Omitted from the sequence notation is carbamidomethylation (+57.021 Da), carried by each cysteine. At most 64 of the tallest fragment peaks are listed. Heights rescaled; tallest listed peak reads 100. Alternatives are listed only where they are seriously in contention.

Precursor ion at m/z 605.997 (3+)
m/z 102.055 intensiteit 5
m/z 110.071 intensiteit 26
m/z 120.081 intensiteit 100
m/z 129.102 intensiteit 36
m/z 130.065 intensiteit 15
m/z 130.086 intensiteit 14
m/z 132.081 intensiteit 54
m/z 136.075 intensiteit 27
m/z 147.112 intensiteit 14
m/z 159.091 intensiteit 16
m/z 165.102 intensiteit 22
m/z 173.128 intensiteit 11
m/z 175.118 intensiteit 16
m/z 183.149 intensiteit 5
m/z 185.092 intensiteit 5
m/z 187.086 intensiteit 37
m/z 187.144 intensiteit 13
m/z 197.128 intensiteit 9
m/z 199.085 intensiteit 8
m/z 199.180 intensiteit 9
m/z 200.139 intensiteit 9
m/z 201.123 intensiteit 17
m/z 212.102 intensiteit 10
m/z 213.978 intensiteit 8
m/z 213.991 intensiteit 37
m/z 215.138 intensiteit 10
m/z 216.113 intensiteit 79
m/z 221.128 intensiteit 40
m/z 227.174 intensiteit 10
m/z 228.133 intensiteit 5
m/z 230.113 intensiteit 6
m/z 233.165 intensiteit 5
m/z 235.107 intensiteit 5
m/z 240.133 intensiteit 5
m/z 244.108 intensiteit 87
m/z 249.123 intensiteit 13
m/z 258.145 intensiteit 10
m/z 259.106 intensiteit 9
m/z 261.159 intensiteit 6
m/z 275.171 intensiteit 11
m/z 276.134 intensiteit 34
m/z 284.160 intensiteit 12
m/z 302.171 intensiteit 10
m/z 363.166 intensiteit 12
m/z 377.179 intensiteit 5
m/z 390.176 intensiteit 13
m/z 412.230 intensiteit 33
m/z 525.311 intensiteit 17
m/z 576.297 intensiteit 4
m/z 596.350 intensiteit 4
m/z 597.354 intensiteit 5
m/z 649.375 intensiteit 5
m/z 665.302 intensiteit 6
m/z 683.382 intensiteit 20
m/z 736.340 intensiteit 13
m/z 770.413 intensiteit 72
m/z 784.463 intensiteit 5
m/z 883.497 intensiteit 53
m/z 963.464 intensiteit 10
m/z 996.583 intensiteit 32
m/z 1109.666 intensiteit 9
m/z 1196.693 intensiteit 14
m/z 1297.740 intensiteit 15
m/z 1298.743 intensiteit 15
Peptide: GWFQTSLLLSSAIHQK
How sure: 99%
Theoretical neutral mass: 1814.9679 Da | Matched intensity: 65% | Backbone bonds with an ion: 13 of 15 | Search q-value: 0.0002 | Precursor neutral mass: 1814.969 Da
Identified fragments: imm. H (110.071), imm. F (120.081), y1-H2O (129.102), y1-NH3 (130.086), y1 (147.112), imm. W (159.091), internal SL-CO (173.128), internal LL-CO (199.180), internal SL (201.123), internal QT-H2O (212.102), a2 (216.113), internal LL (227.174), internal QT (230.113), b2 (244.108), y2-NH3 (258.145), y2 (275.171), internal FQ (276.134), internal TSL-H2O (284.160), internal TSL (302.171), internal FQT (377.179), y3 (412.230), y4 (525.311), y5 (596.350), y12²⁺ (649.375), y6 (683.382), y7 (770.413), y8 (883.497), y9 (996.583), y10 (1109.666), y11 (1196.693), y12 (1297.740), y12 iso1 (1298.743)

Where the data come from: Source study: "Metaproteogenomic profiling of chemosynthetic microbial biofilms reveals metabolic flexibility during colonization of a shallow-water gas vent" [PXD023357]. The digesting enzyme was trypsin.